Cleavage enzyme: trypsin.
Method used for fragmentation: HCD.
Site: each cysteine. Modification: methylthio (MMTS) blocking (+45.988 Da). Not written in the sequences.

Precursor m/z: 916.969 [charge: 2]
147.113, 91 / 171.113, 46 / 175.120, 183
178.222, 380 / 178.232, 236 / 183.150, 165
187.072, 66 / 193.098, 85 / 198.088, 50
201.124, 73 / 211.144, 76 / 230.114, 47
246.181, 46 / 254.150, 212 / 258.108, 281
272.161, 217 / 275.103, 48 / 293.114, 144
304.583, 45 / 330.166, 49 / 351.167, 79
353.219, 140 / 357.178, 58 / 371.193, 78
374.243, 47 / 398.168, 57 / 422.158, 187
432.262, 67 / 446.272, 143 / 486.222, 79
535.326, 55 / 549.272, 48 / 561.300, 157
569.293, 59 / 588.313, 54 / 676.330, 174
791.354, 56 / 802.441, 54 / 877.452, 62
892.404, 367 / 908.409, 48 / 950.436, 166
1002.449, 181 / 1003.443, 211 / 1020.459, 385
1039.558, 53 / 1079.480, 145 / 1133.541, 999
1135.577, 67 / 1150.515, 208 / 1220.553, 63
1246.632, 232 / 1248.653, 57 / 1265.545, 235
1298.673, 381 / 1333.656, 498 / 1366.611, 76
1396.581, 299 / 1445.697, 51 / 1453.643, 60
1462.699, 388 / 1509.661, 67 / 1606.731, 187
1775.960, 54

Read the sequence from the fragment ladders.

The precursor is at m/z 916.969, its charge is 2+, and its neutral mass is 1831.923 Da.

y fragments, read from the C-terminus, starting with one water and one proton (19.018):
y1 175.120: +156.102 = R
y(n) 446.272: +271.152 = an open gap
y(n) 561.300: +115.028 = D
y(n) 676.330: +115.030 = D
y(n) 791.354: +115.024 = D
y(n) 892.404: +101.050 = T
y(n) 1020.459: +128.055 = Q
y(n) 1133.541: +113.082 = L/I
y(n) 1246.632: +113.091 = L/I
y(n) 1333.656: +87.024 = S
y(n) 1462.699: +129.043 = E
Subtracting the last y ion from MH+: 370.23 = an open gap

With a proton (1.007) as the starting point, the b ladder from the N-terminus reads:
b2 171.113: +170.106 = possibly A + V, or G + L/I
b3 272.161: +101.048 = T

The complement of y 1462.699 lies 99.08 from b 272.161: V

So far the sequence reads {170.106}TVESLLQTDDD{271.152}R, with masses in place of the unread parts. Read L as L or I.

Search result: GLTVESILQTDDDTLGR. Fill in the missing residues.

The gap of 170.106 is GL, calculated 170.106.
The gap of 271.152 is TLG, calculated 271.153.
The peptide's calculated mass is 1831.916 Da.

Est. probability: 0.99
Fragment ions:
- y1, 175.120
- y4, 446.272
- y5, 561.300
- y6, 676.330
- y7, 791.354
- y8, 892.404
- y9, 1020.459
- y10, 1133.541
- y11, 1246.632
- y12, 1333.656
- y13, 1462.699
- b2, 171.113
- b3, 272.161
- y9-H2O, 1002.449
- y9-NH3, 1003.443
- y13-NH3, 1445.697
- b3-H2O, 254.150
- b4-H2O, 353.219
- b6-H2O, 569.293
- TV internal, 201.124
- QT internal, 230.114
- TVE internal, 330.166